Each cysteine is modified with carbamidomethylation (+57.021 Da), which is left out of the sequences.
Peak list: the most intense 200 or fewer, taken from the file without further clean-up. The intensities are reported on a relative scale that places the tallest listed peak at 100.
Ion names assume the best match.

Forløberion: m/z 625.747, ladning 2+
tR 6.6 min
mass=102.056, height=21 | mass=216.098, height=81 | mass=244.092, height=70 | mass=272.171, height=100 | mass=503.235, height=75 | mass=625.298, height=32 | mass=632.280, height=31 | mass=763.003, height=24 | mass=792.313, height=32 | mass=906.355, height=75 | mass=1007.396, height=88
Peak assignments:
- y2, 272.171
- y4, 503.235
- y5, 632.280
- y6, 792.313
- y7, 906.355
- y8, 1007.396
- b2, 244.092
- a2, 216.098
- E immonium, 102.056
What it could be:
1. NETNCEACPR (prob. 0.99)
Formula: C46H75N17O20S2 | Calculated mass: 1249.4816 Da | Matched intensity: 91% | Bonds covered: 6 of 9 | Source protein: Beta-hydroxylase, aspartyl/asparaginyl family (MXAN_4419, Q1D433) | Precursor neutral mass: 1249.479 Da

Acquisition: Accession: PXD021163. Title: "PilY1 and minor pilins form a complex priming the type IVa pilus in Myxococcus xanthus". The sample originates from Myxococcus xanthus DK 1622. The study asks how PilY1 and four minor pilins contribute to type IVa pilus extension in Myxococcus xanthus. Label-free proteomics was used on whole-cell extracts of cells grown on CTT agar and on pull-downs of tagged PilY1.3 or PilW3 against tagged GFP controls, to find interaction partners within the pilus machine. Experimental condition: strain: DK1622 derivative. Digestion of the proteins employed trypsin. The experiment used Q Exactive as its mass spectrometer.